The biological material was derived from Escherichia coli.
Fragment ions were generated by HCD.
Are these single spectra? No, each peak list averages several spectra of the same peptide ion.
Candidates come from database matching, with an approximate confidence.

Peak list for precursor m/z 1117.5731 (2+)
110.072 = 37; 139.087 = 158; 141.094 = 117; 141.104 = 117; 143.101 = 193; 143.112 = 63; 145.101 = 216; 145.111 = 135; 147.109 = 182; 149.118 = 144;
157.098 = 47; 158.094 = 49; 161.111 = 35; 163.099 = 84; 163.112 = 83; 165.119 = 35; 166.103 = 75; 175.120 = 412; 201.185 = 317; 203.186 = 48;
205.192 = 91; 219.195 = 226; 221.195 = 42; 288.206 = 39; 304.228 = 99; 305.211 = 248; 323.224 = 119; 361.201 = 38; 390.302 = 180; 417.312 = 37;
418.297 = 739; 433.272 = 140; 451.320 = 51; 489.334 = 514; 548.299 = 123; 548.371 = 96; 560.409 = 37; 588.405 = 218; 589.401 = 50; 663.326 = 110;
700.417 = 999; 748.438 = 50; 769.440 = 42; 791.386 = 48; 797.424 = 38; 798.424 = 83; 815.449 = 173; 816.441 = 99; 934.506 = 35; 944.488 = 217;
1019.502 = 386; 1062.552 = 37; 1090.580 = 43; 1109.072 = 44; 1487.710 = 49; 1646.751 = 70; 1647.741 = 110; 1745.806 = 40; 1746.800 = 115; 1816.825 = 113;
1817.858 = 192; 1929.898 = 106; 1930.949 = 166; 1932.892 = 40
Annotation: y1 +R (175.120), y2 +I (288.206), y6 (700.417), y7 +N[Deamidated] (815.449), y8 +E (944.488), y14 (1646.751), y15 +V (1745.806), y16 +A (1816.825), b1 +[iTRAQ8plex]-I (418.297), b2 +A (489.334), b3 +V (588.405), b4 +C[Carbamidomethyl] (748.438), b6 +GE (934.506), b7 +Q (1062.552), y1-NH3 (158.094), y7-NH3 (798.424), b15-NH3 (1929.898), a1 (390.302), a3 (560.409), parent-NH3++ (1109.072), tag ion (305.211), b3 13C (589.401), y7 13C (816.441), y14 13C (1647.741), y16 13C (1817.858)
First choice: [iTRAQ8plex]-IAVC[Carbamidomethyl]GEQLDEN[Deamidated]GQNLIR (confidence 99%)
Matched intensity: 54%
Cleavages seen: 11 of 16